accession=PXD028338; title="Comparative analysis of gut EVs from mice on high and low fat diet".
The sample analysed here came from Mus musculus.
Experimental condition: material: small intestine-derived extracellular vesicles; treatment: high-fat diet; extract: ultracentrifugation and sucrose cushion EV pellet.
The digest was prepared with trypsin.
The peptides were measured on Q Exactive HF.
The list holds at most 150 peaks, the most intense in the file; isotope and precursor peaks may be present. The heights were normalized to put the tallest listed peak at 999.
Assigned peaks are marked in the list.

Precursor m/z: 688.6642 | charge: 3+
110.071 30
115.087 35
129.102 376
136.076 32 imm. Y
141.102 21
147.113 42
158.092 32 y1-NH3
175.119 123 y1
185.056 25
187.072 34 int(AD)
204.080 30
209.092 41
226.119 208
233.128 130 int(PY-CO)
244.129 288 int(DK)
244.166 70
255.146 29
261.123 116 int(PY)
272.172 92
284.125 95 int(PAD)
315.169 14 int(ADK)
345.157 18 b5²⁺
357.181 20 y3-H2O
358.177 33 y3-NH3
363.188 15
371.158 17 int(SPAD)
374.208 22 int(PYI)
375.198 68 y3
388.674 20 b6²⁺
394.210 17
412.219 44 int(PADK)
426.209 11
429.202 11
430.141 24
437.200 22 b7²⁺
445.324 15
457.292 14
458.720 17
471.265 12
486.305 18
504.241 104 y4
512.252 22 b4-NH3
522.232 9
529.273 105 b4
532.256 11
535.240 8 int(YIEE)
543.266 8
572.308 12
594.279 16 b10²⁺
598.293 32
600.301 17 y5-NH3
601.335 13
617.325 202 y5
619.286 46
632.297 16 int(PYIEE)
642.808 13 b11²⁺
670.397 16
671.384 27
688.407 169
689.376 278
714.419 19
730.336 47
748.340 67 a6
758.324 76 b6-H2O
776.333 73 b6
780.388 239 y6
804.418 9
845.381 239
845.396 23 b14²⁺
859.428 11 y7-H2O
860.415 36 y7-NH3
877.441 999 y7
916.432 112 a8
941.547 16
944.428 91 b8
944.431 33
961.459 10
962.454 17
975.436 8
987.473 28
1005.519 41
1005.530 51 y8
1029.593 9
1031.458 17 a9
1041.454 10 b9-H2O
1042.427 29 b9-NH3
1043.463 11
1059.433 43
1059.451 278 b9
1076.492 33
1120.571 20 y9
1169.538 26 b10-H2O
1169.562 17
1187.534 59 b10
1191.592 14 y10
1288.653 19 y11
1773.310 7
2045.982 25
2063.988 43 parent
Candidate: KREDC(cam)SPADKPYIEEAR
Estimated probability: 99%
Calculated mass: 2062.9742 Da
Explained intensity: 62%
Protein's organism: Mus musculus